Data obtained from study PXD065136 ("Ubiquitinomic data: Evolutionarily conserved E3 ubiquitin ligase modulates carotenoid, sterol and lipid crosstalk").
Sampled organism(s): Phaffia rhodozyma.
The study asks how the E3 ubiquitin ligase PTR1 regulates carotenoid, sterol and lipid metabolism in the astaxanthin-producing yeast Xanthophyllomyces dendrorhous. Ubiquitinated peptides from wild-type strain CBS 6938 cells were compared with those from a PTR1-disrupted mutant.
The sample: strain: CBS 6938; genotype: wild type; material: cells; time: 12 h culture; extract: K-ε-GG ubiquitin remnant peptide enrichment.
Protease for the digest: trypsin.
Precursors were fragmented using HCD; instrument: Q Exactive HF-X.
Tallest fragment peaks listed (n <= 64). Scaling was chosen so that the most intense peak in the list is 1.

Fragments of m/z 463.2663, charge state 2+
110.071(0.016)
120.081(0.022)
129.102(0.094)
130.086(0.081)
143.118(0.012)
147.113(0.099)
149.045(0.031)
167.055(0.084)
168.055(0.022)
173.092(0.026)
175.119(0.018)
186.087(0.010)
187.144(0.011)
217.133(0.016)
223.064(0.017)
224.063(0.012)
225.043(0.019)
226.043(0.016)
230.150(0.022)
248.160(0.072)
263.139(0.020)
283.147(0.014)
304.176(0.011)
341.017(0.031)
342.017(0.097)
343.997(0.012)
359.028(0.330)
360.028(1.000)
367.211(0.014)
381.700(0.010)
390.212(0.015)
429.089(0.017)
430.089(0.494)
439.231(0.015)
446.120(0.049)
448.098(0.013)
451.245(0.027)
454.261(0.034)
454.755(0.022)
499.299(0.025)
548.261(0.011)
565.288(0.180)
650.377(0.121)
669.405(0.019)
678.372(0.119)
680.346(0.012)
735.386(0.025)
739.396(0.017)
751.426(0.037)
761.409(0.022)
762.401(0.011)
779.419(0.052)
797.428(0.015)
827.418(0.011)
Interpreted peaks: 147.113 [y1] | 248.160 [y2] | 304.176 [b2] | 451.245 [b3] | 565.288 [b4] | 283.147 [b4²⁺] | 678.372 [b5] | 779.419 [b6] | 390.212 [b6²⁺] | 129.102 [y1-H2O] | 130.086 [y1-NH3] | 230.150 [y2-H2O] | 548.261 [b4-NH3] | 761.409 [b6-H2O] | 381.700 [b6-NH3²⁺] | 650.377 [a5] | 751.426 [a6] | 454.261 [parent-H2O²⁺] | 454.755 [parent-NH3²⁺] | 120.081 [immonium F]
Possible peptides:
1. RFFNLTK (prob. 99%)
Chemical formula: C44H68N12O10
Error: -0.1 ppm
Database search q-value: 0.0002
From protein: 40S ribosomal protein S6 (A0A0F7SYU1)
Location: 143-149
Protein's organism: Phaffia rhodozyma
Observed mass: 924.518 Da